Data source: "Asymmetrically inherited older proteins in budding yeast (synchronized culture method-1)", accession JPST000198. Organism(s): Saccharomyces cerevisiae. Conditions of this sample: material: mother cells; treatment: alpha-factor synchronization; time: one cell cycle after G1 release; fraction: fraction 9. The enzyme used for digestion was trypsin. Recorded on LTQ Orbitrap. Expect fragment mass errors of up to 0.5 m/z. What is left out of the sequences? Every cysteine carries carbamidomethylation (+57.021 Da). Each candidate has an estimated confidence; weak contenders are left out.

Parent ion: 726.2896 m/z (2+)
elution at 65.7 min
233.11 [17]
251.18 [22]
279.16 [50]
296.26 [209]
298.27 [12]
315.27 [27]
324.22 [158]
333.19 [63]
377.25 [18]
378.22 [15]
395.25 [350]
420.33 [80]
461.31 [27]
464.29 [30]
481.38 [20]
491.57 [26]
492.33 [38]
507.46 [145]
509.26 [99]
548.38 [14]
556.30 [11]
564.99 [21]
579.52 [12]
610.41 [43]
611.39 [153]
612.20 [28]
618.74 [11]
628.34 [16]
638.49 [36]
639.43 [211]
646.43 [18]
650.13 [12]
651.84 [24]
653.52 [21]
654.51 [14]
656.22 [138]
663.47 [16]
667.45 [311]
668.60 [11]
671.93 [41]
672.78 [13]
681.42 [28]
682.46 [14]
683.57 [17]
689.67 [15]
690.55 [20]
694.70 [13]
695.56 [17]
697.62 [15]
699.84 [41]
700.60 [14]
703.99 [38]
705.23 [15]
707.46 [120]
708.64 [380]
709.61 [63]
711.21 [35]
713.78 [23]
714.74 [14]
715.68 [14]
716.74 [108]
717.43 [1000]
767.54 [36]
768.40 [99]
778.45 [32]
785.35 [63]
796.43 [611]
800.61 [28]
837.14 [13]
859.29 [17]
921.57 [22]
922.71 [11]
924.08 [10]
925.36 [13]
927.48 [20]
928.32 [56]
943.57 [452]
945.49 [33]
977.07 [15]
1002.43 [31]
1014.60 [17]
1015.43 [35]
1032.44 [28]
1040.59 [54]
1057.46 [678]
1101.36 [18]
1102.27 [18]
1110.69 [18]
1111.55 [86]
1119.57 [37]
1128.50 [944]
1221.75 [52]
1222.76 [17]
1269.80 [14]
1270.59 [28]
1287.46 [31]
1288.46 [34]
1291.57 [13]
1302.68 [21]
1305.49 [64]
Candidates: {"CYANFECSSWK": "99%"}
Chemical formula: C63H86N16O20S2; Calculated mass: 1450.5646 Da; Precursor mass error: +0.1 ppm; Bond coverage: 9 of 10; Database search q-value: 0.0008; Protein: Protein-lysine N-methyltransferase EFM5 (EFM5, P53200); Location: 235-245; Taxon: Saccharomyces cerevisiae; Measured neutral mass: 1450.565 Da; Order not shown by the fragments: C1-Y2
Peaks accounted for: [(333.19, "y2"), (420.33, "y3"), (507.46, "y4"), (667.45, "y5"), (796.43, "y6"), (943.57, "y7"), (1057.46, "y8"), (1128.50, "y9"), (564.99, "y9^2"), (324.22, "b2"), (395.25, "b3"), (509.26, "b4"), (656.22, "b5"), (785.35, "b6"), (945.49, "b7"), (1032.44, "b8"), (1119.57, "b9"), (1305.49, "b10"), (315.27, "y2-H2O"), (778.45, "y6-H2O"), (1040.59, "y8-NH3"), (1111.55, "y9-NH3"), (492.33, "b4-NH3"), (639.43, "b5-NH3"), (768.40, "b6-NH3"), (927.48, "b7-H2O"), (928.32, "b7-NH3"), (1015.43, "b8-NH3"), (1287.46, "b10-H2O"), (1288.46, "b10-NH3"), (296.26, "a2"), (717.43, "prec-H2O^2"), (668.60, "y5 isotope")]